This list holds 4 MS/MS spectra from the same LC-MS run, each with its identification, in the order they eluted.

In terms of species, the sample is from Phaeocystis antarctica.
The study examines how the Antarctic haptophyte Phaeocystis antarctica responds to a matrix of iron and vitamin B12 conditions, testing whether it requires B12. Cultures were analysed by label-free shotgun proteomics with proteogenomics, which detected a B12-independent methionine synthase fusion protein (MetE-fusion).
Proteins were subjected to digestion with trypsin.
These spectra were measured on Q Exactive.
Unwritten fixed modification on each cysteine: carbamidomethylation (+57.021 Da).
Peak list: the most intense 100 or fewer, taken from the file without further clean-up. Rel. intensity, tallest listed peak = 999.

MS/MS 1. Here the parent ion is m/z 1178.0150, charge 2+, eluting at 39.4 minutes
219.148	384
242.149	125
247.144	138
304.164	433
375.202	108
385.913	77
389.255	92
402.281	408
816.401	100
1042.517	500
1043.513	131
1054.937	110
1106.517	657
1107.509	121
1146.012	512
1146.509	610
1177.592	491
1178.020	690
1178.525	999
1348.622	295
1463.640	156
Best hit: FVGLACDEDNQPEM[+15.9949]SEDRVK, probability 0.90
Elemental formula: C96H151N27O38S2 | Intensity explained: 86% | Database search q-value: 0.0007
Matched peaks: 1178.525 [p++ iso1]; 1178.020 [p++]; 1106.517 [y9+]; 1146.509 [p-CH4SO++ iso1]; 1146.012 [p-CH4SO++]; 1042.517 [y9-CH4SO+]; 304.164 [b3+]; 402.281 [y3+]; 219.148 [a2+]; 1348.622 [y11+]; 1463.640 [y12+]; 247.144 [b2+]; 1043.513 [y9-CH4SO+ iso1]; 242.149 [internal GLA]; 1054.937 [y18++]

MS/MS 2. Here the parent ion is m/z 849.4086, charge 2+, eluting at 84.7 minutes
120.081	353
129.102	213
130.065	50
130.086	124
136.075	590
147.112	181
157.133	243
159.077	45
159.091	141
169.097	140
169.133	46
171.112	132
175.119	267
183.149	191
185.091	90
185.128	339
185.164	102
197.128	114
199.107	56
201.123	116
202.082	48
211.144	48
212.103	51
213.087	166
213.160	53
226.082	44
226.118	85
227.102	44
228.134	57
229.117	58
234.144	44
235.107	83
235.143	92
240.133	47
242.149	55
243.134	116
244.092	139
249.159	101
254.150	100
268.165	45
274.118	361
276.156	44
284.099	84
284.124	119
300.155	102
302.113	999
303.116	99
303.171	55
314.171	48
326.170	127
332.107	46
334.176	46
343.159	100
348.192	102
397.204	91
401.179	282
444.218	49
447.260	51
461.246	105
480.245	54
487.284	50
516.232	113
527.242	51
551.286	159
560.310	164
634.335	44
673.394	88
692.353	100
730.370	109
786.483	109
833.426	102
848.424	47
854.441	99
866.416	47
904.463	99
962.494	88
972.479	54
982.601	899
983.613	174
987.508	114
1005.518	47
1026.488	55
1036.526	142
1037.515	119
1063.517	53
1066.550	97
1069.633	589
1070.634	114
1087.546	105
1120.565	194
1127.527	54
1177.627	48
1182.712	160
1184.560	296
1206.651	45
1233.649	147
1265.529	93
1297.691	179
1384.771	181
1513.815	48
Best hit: DWVLGTGDGFVSM[+15.9949]AVK, probability 0.90
Elemental formula: C76H116N18O24S | Intensity explained: 30% | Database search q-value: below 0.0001
Matched peaks: 302.113 [b2+]; 274.118 [a2+]; 120.081 [immonium F]; 1184.560 [y12+]; 401.179 [b3+]; 129.102 [y1-H2O+]; 1120.565 [y12-CH4SO+]; 147.112 [y1+]; 551.286 [y5+]; 1233.649 [y13-CH4SO+]; 159.091 [immonium W]; 130.086 [y1-NH3+]; 854.441 [y8+]; 303.116 [b2+ iso1]; 962.494 [y10-CH4SO+]; 284.099 [b2-H2O+]; 1026.488 [y10+]; 1127.527 [y11+]; 487.284 [y5-CH4SO+]; 334.176 [internal FVS]

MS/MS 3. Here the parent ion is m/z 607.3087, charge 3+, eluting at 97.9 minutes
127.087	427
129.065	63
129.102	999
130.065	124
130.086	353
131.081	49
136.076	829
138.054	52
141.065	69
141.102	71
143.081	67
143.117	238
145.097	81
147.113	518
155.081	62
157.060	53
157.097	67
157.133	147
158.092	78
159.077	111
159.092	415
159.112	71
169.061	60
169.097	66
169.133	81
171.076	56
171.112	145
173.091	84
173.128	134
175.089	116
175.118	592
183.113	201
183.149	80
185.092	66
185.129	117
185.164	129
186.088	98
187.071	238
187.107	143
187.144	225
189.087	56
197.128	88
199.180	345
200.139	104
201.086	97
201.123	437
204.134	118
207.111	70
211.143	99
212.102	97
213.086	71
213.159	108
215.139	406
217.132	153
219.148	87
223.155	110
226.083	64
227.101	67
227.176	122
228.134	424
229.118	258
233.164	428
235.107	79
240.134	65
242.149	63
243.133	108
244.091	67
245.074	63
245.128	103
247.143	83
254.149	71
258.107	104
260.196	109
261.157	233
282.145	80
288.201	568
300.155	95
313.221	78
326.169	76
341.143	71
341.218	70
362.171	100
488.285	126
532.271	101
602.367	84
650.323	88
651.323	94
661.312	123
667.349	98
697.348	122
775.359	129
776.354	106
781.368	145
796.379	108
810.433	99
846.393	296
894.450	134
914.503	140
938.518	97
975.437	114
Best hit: LFLGGLPFEANEEDIR, probability 0.99
Elemental formula: C83H126N20O26 | Intensity explained: 18% | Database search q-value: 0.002
Matched peaks: 175.118 [y1+]; 288.201 [y2+]; 233.164 [a2+]; 846.393 [y7+]; 261.157 [b2+]; 775.359 [y6+]; 488.285 [b5+]; 661.312 [y5+]; 975.437 [y8+]; 532.271 [y4+]; 158.092 [y1-NH3+]

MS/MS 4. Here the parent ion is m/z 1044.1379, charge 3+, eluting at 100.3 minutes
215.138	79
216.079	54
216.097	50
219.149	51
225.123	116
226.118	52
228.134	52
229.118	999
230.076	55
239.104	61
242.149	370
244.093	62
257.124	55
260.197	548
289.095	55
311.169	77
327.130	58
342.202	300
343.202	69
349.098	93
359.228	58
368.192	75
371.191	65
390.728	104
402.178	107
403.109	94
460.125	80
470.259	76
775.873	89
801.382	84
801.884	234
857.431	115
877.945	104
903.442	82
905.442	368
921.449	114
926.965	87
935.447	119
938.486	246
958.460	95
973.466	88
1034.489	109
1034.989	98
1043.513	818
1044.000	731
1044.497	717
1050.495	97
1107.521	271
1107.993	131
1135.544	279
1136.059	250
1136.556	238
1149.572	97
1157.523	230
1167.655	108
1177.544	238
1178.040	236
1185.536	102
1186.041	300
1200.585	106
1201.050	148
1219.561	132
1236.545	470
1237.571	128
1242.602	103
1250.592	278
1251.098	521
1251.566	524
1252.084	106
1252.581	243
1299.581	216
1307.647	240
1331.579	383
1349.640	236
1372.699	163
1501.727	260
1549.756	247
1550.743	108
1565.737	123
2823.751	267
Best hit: VELQCM[+15.9949]GVDDDGFVSLLTDDGGMREDIK, probability 0.90
Elemental formula: C129H208N34O50S3 | Intensity explained: 26% | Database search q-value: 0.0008
Matched peaks: 229.118 [b2+]; 260.197 [y2+]; 1236.545 [y11+]; 905.442 [y8+]; 342.202 [b3+]; 1549.756 [y14+]; 1177.544 [y22++]; 1178.040 [y22++ iso1]; 1349.640 [y12+]; 402.178 [internal LQC]; 403.109 [internal DDDG]; 926.965 [y17++]; 470.259 [b4+]; 371.191 [internal ELQ]; 230.076 [internal DGG]